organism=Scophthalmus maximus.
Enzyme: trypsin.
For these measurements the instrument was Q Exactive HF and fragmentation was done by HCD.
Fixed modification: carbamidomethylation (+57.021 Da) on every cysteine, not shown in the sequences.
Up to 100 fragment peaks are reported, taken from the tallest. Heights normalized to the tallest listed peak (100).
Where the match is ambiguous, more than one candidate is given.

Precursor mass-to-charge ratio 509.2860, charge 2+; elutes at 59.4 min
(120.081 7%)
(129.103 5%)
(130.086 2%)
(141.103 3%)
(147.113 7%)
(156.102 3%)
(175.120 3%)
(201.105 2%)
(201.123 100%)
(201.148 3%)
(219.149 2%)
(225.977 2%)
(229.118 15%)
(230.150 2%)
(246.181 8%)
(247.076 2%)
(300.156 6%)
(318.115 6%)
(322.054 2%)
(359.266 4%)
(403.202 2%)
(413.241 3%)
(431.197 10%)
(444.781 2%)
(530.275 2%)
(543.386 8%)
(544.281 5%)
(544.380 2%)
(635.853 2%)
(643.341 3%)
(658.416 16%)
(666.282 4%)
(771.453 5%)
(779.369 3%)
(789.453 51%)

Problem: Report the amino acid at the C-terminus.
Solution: Lysine (K)

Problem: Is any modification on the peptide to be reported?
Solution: None to report.

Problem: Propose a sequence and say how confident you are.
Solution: DIMDALIVK 99%

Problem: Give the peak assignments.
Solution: y(1)-H2O (129.10); y(1)-NH3 (130.09); y(1) (147.11); a(2) (201.12); b(2) (229.12); y(2) (246.18); internal MD (247.08); internal DAL (300.16); internal MDA (318.12); y(3) (359.27); internal DALI (413.24); internal IMDA (431.20); y(5) (543.39); y(6) (658.42); y(7) (789.45)

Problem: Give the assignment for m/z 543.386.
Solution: m/z 543.386 corresponds to y(5), i.e. the last 5 residues (ALIVK), charge 1+.